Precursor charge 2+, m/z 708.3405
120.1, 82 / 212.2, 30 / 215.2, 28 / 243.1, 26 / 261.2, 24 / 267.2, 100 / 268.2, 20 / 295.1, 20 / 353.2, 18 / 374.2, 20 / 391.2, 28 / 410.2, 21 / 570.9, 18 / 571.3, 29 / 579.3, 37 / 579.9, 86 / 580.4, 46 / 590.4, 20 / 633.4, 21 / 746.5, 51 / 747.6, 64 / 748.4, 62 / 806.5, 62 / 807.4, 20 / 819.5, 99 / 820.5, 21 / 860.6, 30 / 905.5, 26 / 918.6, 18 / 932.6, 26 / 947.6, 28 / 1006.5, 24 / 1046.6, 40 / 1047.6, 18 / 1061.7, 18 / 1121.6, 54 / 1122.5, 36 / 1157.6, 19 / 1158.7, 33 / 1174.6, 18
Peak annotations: [(590.4, "y5"), (353.2, "y6²⁺"), (806.5, "y7"), (905.5, "y8"), (1006.5, "y9"), (1121.6, "y10"), (295.1, "b2"), (410.2, "b3"), (267.2, "a2"), (807.4, "y7 iso1"), (1122.5, "y10 iso1")]
Best candidate: FFDTVTDTNLDK
P(correct): 0.99
Molecular formula: C63H94N14O23
Calculated monoisotopic mass: 1414.6616 Da
Backbone bonds with an ion: 6 of 11
Protein match: Peptidase (Nmar_1648, A9A1M9)
Position in protein: 71-82
Organism: Nitrosopumilus maritimus
Residues whose order the peaks leave open: T8-K12

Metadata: Species: Nitrosopumilus maritimus SCM1. Recorded for this sample: strain: SCM1; material: whole cells; medium: trace metal clean medium with 1 mM ammonia. Cleaved with trypsin. Acquired on Orbitrap Fusion. MS2 resolution: low (0.5 m/z tolerance).